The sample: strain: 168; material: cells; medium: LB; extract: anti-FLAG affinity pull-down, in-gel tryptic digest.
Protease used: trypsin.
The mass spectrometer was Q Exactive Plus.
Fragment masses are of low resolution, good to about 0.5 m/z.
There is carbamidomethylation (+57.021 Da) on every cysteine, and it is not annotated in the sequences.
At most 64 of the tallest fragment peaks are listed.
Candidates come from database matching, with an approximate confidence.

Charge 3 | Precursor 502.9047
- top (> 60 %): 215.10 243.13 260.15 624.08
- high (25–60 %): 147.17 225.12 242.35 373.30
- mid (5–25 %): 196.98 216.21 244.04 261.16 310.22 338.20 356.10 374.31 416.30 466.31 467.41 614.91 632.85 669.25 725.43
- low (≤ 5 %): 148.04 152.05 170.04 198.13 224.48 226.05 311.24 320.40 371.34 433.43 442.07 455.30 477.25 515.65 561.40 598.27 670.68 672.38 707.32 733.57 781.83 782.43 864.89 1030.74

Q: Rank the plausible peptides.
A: IEPEEALTM(+15.99)TNDK
Match probability: 99%
Also possible: nothing close

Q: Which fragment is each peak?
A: 147.17 y1, 477.25 y4, 725.43 y6, 455.30 y8²⁺, 632.85 y11²⁺, 243.13 b2, 598.27 b5, 669.25 b6, 782.43 b7, 707.32 y6-H2O, 225.12 b2-H2O, 433.43 b8-H2O²⁺, 215.10 a2

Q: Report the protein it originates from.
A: Uncharacterized protein YabN (yabN, P37556), residues 436 to 448.

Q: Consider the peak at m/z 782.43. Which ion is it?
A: m/z 782.43 represents b7, namely the first 7 residues (IEPEEAL), charge 1+.

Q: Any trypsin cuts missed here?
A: Missed sites: 0.